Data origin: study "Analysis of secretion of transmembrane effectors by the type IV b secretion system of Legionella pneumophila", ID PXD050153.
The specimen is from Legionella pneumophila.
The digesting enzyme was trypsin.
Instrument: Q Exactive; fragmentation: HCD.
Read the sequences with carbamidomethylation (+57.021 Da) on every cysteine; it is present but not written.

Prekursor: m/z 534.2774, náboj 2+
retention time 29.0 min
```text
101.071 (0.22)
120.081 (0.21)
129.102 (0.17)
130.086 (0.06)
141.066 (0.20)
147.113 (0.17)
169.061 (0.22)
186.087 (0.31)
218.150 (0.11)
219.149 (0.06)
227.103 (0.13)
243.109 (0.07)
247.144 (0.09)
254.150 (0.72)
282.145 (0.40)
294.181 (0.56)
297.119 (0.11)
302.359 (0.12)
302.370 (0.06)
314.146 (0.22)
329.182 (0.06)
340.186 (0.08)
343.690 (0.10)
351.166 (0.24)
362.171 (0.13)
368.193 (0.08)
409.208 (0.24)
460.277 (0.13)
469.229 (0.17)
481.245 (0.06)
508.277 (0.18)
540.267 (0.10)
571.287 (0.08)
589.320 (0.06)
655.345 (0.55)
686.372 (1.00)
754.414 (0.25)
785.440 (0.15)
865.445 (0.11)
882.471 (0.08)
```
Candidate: ANQVFVDFK (good)
Chemical formula: C50H74N12O14; Calculated monoisotopic mass: 1066.5447 Da; Mass error: -4.2 ppm; Explained intensity: 50%; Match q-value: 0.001; Taxon: Legionella pneumophila; Measured neutral mass: 1066.540 Da
Marked peaks: 101.071 -> imm(Q); 120.081 -> imm(F); 129.102 -> y_1-H2O; 130.086 -> y_1-NH3; 147.113 -> y_1; 169.061 -> b_2-NH3; 186.087 -> b_2; 219.149 -> internal VF-CO; 243.109 -> internal NQ; 247.144 -> internal VF; 294.181 -> y_2; 297.119 -> b_3-NH3; 314.146 -> b_3; 362.171 -> internal FVD; 409.208 -> y_3; 508.277 -> y_4; 655.345 -> y_5; 754.414 -> y_6; 865.445 -> y_7-NH3; 882.471 -> y_7